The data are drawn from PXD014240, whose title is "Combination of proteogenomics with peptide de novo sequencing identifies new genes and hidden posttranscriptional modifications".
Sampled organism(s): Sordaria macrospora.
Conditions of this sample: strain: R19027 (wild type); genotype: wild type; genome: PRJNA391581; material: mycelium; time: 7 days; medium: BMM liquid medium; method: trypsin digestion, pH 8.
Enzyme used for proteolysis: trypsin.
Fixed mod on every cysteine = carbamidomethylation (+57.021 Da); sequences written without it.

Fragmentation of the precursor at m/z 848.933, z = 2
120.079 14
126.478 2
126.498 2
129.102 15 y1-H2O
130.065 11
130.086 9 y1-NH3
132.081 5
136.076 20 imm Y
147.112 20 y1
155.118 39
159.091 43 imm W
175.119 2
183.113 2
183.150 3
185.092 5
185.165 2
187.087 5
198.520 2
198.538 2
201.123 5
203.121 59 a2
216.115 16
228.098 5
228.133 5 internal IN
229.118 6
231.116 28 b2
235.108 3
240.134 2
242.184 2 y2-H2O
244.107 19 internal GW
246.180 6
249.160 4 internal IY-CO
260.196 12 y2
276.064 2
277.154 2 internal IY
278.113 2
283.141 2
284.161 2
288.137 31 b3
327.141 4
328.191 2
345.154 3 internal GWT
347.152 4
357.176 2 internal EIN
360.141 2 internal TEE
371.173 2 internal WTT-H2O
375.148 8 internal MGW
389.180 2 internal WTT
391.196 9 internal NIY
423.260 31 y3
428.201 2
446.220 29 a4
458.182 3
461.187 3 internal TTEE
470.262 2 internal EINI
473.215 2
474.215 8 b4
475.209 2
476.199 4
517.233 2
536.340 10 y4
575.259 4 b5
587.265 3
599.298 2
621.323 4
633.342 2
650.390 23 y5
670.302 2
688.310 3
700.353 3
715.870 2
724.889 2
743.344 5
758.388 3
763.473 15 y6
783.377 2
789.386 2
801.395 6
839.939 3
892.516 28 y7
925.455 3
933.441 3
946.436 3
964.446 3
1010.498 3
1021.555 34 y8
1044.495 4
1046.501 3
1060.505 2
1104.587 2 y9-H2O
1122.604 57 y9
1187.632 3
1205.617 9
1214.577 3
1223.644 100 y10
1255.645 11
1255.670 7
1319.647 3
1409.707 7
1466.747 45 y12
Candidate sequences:
1) VMGWTTEEINIYIK	firm, 99%
Modifications: none
Elemental formula: C78H121N17O23S
Calculated monoisotopic mass: 1695.8542 Da
Share of listed intensity explained: 71%
Bond coverage: 12 of 13
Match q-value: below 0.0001
Neutral mass: 1695.851 Da